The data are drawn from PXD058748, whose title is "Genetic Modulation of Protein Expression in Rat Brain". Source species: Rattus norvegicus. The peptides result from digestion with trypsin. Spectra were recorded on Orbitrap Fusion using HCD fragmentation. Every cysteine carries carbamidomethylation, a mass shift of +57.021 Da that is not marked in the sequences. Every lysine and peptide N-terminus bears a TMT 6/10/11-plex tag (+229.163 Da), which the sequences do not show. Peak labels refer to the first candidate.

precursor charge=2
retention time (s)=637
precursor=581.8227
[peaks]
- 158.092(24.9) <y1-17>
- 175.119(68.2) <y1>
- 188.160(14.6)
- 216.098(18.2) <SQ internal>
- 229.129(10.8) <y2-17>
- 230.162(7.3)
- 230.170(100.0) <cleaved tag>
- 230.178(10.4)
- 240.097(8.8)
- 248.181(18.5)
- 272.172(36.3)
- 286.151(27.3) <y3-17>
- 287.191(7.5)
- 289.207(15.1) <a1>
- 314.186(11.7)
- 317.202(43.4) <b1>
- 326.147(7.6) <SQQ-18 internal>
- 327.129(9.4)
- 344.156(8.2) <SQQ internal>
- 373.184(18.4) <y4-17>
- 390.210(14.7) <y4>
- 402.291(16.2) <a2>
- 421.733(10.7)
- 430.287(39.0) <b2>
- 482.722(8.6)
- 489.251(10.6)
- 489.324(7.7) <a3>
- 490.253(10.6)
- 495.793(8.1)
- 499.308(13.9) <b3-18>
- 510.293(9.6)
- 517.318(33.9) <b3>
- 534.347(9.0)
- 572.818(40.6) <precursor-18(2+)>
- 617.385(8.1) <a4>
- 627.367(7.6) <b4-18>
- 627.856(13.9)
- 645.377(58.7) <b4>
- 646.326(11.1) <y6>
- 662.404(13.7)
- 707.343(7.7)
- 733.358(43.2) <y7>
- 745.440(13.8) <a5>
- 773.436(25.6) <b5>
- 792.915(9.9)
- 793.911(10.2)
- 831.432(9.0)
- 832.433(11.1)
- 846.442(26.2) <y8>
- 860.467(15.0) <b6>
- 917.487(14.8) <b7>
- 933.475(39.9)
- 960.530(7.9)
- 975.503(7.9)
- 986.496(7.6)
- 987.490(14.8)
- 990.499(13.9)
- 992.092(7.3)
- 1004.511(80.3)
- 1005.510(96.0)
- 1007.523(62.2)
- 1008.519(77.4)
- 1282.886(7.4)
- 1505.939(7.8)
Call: SISQQSGAR
Match confidence: confident, 99%
Modified residues: only the fixed ones
Formula: C44[13C]4H84N15[15N]O17
Mass error: +0.3 ppm
Cleavages seen: 8 of 8
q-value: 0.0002
Species: Rattus norvegicus
Observed mass: 1161.631 Da
Order taken from the database: none